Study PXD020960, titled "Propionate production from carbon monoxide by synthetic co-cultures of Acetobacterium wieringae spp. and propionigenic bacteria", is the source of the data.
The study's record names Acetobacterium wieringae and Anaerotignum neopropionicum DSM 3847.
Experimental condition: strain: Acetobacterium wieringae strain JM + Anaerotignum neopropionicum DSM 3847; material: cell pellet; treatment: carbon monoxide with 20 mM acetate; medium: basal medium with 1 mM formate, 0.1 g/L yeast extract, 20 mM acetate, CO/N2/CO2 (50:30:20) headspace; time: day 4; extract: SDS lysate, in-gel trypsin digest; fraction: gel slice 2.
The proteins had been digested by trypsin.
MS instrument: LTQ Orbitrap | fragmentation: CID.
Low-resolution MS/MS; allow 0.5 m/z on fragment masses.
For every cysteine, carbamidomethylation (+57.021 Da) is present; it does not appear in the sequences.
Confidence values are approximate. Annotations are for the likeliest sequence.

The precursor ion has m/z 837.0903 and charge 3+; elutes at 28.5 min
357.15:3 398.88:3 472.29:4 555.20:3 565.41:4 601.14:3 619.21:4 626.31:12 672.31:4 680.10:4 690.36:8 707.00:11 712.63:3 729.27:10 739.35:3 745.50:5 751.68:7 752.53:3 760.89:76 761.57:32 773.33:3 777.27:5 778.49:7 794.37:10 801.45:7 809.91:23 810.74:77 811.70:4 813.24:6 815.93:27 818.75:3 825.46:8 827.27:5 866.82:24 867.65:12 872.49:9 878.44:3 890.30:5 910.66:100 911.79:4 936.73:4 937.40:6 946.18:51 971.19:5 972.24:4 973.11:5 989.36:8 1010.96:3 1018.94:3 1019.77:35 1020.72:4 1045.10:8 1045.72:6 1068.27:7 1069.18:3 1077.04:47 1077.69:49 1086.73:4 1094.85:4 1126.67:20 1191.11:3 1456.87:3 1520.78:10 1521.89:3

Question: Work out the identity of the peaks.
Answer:
  565.41 y5
  1520.78 y14
  760.89 y14^2+
  810.74 y15^2+ +V
  866.82 y16^2+ +I
  910.66 y17^2+ +S
  946.18 y18^2+ +A
  1019.77 y19^2+ +M(+15.99)
  1077.04 y20^2+ +D
  1126.67 y21^2+ +V
  1191.11 y22^2+ +E
  794.37 y22^3+
  357.15 b4
  472.29 b5 +D
  619.21 b6 +M(+15.99)
  690.36 b7 +A
  777.27 b8 +S
  890.30 b9 +I
  989.36 b10 +V
  973.11 b19^2+
  601.14 b6-H2O
  672.31 b7-H2O
  872.49 b9-H2O
  729.27 b15-H2O^2+ or b15-NH3^2+
  1521.89 y14 iso1

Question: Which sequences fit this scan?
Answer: AGEVDM(+15.99)ASIVPSLTSQKVDGM(+15.99)TLK (confidence 99%)

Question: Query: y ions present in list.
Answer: y5, y14, y15, y16, y17, y18, y19, y20, y21 and y22.

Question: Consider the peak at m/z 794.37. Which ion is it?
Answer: The signal at m/z 794.37 corresponds to y22^3+, namely the last 22 residues (EVDMASIVPSLTSQKVDGMTLK), charge 3+.

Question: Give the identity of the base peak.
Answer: The ion y17^2+ gives the peak at m/z 910.66; it corresponds to the last 17 residues (SIVPSLTSQKVDGMTLK), charge 2+.